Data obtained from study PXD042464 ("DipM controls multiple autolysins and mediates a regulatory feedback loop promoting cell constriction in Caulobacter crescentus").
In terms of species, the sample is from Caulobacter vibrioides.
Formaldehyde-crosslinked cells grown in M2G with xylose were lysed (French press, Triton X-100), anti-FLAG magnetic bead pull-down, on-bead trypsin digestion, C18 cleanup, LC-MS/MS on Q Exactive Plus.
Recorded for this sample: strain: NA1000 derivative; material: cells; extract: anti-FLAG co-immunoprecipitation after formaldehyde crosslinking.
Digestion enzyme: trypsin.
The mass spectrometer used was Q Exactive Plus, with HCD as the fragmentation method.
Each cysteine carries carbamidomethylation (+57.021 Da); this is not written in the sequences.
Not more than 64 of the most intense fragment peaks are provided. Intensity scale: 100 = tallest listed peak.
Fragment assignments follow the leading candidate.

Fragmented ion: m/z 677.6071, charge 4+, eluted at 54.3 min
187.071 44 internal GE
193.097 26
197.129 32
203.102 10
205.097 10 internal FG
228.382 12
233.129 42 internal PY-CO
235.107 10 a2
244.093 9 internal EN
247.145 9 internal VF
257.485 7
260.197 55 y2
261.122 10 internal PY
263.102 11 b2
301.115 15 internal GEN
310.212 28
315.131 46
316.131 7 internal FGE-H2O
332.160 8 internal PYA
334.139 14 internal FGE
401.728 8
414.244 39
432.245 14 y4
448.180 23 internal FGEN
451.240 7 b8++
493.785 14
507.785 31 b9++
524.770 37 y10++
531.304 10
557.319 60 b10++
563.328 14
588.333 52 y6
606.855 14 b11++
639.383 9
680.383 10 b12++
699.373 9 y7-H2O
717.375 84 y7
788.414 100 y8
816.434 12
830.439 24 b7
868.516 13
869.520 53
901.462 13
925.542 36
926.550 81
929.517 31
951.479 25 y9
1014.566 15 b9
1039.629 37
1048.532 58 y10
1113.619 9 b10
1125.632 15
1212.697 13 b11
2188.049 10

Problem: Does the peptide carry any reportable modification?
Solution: No reportable modification.

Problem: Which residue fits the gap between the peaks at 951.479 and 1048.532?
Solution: Gap of 97.053 observed, consistent with residue mass 97.053 for proline (P).

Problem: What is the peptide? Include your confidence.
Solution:
- FDKKPDVAIVVFGENPYAEGVGDLK (0.99)

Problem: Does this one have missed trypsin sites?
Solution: missed=1; after K3.

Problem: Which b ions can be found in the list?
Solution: b2, b7, b8, b9, b10, b11 and b12.

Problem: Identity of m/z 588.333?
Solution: Ion: y6. m/z: 588.333. Corresponds to the last 6 residues (GVGDLK), charge 1+.